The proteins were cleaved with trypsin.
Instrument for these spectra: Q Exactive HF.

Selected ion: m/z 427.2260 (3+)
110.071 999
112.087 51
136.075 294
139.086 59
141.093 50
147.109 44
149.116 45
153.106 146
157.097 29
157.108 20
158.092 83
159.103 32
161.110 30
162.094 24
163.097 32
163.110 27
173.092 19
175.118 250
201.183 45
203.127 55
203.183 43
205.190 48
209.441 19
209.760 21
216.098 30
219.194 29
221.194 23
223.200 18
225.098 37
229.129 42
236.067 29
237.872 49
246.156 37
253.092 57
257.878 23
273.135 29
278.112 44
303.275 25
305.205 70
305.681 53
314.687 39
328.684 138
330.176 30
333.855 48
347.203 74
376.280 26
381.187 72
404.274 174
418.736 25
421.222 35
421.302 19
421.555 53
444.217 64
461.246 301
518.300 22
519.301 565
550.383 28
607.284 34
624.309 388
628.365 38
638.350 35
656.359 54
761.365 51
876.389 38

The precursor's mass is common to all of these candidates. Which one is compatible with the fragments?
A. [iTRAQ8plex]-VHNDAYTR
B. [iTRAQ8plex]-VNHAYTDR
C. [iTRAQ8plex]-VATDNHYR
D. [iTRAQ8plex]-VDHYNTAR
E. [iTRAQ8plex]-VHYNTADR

D, sequence [iTRAQ8plex]-VDHYNTAR.

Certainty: 99%
Labelled peaks:
m/z 110.071: immonium H
m/z 112.087: immonium R-NH3
m/z 136.075: immonium Y
m/z 157.108: y1-H2O
m/z 158.092: y1-NH3
m/z 173.092: internal-TA
m/z 175.118: y1
m/z 216.098: internal-NT
m/z 225.098: internal-DH-CO
m/z 229.129: y2-NH3
m/z 246.156: y2
m/z 253.092: internal-DH
m/z 278.112: internal-YN
m/z 328.684: b3(2+)
m/z 330.176: y3-NH3
m/z 347.203: y3
m/z 376.280: a1
m/z 381.187: y6(2+)
m/z 404.274: b1
m/z 421.222: prec-H2O(3+)
m/z 421.555: prec-NH3(3+)
m/z 444.217: y4-NH3
m/z 461.246: y4
m/z 519.301: b2
m/z 607.284: y5-NH3
m/z 624.309: y5
m/z 628.365: a3
m/z 638.350: b3-H2O
m/z 656.359: b3
m/z 761.365: y6
m/z 876.389: y7